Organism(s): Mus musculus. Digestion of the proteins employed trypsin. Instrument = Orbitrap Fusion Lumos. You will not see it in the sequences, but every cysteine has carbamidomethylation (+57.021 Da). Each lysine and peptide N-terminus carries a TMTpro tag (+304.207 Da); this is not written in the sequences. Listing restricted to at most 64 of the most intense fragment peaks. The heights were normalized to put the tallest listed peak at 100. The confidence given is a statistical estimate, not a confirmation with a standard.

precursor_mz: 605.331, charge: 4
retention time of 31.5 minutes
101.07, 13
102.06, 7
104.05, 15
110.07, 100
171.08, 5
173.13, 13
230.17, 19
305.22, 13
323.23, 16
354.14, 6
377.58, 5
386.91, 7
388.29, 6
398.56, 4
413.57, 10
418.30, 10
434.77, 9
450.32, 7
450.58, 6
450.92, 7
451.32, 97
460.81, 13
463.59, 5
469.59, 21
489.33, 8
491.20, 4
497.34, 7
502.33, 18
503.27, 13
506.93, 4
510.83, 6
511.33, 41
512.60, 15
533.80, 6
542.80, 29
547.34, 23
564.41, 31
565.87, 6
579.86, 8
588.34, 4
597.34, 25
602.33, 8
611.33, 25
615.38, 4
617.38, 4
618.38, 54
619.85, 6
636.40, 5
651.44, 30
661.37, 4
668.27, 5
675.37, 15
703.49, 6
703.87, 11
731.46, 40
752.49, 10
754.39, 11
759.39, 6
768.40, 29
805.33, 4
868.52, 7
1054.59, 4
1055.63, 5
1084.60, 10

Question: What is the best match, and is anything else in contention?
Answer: LEAIHTDHQGEMTSLK
Probability: 99%

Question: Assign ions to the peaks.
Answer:
101.07	imm(Q)
102.06	imm(E)
104.05	imm(M)
110.07	imm(H)
305.22	tag ion
354.14	int(HTD)
418.30	b1
434.77	b5 2+
450.58	b9 3+
450.92	b9 3+ isotope
451.32	y1
469.59	b10 3+
491.20	int(HTDH)
512.60	b11 3+
533.80	b7-H2O 2+
542.80	b7 2+
547.34	b2
564.41	y2
602.33	b8-H2O 2+
611.33	b8 2+
618.38	b3
651.44	y3
675.37	b9 2+
703.87	b10 2+
731.46	b4
752.49	y4
759.39	b11-H2O 2+
768.40	b11 2+
868.52	b5
1084.60	b7